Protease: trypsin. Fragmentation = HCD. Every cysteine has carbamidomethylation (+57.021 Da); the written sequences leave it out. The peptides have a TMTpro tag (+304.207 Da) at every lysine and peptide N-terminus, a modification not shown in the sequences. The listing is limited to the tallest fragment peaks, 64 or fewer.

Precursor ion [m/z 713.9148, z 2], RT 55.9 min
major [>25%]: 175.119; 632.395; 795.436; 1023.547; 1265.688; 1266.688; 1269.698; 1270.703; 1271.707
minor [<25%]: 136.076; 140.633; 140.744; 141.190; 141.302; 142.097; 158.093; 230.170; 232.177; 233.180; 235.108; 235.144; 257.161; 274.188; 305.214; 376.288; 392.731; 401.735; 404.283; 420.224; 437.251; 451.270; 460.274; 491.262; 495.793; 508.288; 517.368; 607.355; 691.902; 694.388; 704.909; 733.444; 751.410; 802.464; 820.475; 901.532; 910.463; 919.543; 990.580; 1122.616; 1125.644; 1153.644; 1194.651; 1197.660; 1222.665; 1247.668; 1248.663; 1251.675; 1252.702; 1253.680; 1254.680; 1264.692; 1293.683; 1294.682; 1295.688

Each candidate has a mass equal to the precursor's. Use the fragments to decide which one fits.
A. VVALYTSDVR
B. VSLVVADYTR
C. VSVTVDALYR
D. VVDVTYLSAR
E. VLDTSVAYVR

E

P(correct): 0.99
Assignments:
* 136.076 = immonium Y
* 158.093 = y1-NH3
* 175.119 = y1
* 235.108 = internal AY
* 257.161 = y2-NH3
* 274.188 = y2
* 305.214 = whole tag
* 376.288 = a1
* 404.283 = b1
* 420.224 = y3-NH3
* 437.251 = y3
* 491.262 = y4-NH3
* 508.288 = y4
* 517.368 = b2
* 607.355 = y5
* 632.395 = b3
* 694.388 = y6
* 704.909 = p-H2O++
* 733.444 = b4
* 795.436 = y7
* 802.464 = b5-H2O
* 820.475 = b5
* 901.532 = b6-H2O
* 910.463 = y8
* 919.543 = b6
* 990.580 = b7
* 1023.547 = y9
* 1125.644 = a8
* 1153.644 = b8
* 1252.702 = b9